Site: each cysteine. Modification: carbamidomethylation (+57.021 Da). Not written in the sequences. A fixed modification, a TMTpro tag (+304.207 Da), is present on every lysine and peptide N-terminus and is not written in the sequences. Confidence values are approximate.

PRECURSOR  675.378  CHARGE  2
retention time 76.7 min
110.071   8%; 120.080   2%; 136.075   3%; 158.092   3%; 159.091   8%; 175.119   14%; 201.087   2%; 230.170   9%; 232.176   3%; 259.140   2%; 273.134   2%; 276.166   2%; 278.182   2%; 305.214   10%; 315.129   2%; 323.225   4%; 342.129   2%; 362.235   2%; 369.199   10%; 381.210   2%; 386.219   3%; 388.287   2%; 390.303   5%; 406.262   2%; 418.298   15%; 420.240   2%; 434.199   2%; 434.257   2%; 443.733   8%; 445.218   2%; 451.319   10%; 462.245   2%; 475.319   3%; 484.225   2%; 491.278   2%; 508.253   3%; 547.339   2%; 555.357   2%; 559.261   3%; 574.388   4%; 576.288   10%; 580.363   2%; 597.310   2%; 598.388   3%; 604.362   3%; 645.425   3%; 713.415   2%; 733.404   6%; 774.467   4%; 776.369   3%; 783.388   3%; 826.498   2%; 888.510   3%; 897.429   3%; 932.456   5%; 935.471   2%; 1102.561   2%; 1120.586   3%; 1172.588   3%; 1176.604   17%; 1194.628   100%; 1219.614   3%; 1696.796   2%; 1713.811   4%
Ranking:
1. LGVAENWTR (prob. 99%)
Modified residues: only the fixed ones
Calculated mass: 1348.7424 Da
Backbone bonds with an ion: 8 of 8
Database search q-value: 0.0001
Protein: Probable peptidyl-tRNA hydrolase (Ptrh1, Q8BW00)
Location: 50-58
Organism: Mus musculus
Neutral mass: 1348.741 Da
Stretches of unproven order: none
Assigned peaks:
y1-NH3	158.092
immonium W	159.091
y1	175.119
y2-NH3	259.140
y2	276.166
intact tag	305.214
internal AEN	315.129
a1	390.303
b1	418.298
y3-NH3	445.218
y3	462.245
b2	475.319
y4-NH3	559.261
b3	574.388
y4	576.288
b4	645.425
b5	774.467
y6	776.369
b6	888.510
y8	932.456

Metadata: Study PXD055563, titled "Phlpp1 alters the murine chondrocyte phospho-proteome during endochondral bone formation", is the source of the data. The sample was prepared from Mus musculus. Recorded for this sample: material: chondrocytes; extract: total protein (unenriched); fraction: 08. Proteins were digested with trypsin. Recorded on Orbitrap Fusion Lumos.